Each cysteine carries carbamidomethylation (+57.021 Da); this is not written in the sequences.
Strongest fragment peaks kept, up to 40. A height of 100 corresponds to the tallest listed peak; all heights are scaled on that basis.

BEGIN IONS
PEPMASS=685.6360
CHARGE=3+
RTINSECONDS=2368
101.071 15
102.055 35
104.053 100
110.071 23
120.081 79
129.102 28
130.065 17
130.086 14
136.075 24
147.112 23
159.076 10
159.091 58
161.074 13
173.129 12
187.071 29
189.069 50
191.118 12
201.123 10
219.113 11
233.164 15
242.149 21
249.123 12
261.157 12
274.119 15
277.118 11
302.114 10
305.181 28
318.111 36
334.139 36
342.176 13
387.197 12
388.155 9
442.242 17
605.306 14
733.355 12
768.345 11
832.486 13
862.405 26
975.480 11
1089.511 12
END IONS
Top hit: MGQ[Deamidated]FADWENLEQYHSAK
Estimated confidence: 90%
Runners-up: MGQFADWENLEQYHSAK picked at isotope +1, 5%
Either deamidation, or the instrument picked a heavier isotope.
Formula: C91H127N23O30S
Theoretical neutral mass: 2053.8840 Da
Cleavages seen: 10 of 16
Protein match: TauD/TfdA-like domain-containing protein (DASC09_052840, A0AAV5QT99)
Protein positions: 332-348
Order not fixed by the main ion series: M1-G2, F4-E8, S15-A16
Marked peaks (first sequence):
imm. Q: 101.071
imm. E: 102.055
imm. M: 104.053
imm. H: 110.071
imm. F: 120.081
y1-H2O: 129.102
y1-NH3: 130.086
imm. Y: 136.075
y1: 147.112
SA internal: 159.076
imm. W: 159.091
a2: 161.074
GQ[Deamidated] internal: 187.071
b2: 189.069
FA-CO internal: 191.118
y2-NH3: 201.123
FA internal: 219.113
Q[Deamidated]F-CO internal: 249.123
DW-CO internal: 274.119
Q[Deamidated]F internal: 277.118
DW internal: 302.114
y3: 305.181
b3: 318.111
GQ[Deamidated]F internal: 334.139
y4: 442.242
y5: 605.306
y6: 733.355
y7: 862.405
y8: 975.480
y9: 1089.511

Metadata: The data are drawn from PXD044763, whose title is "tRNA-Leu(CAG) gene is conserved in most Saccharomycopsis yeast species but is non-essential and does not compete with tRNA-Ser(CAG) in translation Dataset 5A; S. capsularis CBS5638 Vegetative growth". Sample source (organism): Saccharomycopsis capsularis. Conditions of this sample: strain: CBS5638; material: cells; time: 3 days (vegetative growth); medium: YPD agar. Protease for the digest: trypsin. These are HCD spectra acquired on Q Exactive.